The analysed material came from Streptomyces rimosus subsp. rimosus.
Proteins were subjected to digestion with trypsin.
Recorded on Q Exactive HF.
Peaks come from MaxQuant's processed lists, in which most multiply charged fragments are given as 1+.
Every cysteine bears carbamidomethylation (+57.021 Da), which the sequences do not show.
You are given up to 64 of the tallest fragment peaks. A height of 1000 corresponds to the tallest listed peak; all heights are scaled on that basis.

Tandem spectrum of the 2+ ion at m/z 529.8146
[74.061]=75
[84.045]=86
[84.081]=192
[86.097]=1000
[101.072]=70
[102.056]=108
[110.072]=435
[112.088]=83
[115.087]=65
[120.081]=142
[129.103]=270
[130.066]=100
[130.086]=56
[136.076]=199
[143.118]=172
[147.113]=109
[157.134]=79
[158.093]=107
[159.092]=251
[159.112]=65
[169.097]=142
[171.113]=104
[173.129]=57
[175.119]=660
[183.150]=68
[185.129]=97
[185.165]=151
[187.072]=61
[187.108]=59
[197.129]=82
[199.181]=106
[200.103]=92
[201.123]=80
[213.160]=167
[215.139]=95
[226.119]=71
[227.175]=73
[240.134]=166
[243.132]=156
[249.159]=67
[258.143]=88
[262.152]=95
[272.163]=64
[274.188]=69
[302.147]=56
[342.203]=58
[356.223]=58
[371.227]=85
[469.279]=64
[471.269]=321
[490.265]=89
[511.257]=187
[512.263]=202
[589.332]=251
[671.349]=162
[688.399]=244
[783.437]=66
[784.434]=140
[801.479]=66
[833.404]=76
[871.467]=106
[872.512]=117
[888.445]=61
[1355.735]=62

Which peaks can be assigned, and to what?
{"y1": 175.12, "y2": 262.15, "y4": 490.27, "y5": 589.33, "y6": 688.40, "y7": 801.48, "y8": 872.51, "b2": 187.11, "b3": 258.14, "b4": 371.23, "y1-17": 158.09, "y9-18^2": 471.27, "b2-18": 169.10, "b3-18": 240.13, "a2": 159.11, "int. SAL": 272.16, "imm E-18": 84.05, "imm L/I": 86.10, "imm E": 102.06, "imm R-17": 112.09}

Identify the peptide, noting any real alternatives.
VSALVVVESR
Chance of being right: 99%

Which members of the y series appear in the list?
y1, y2, y4, y5, y6, y7 and y8.

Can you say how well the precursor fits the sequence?
The computed m/z is 529.8139; the error is therefore +1.4 ppm.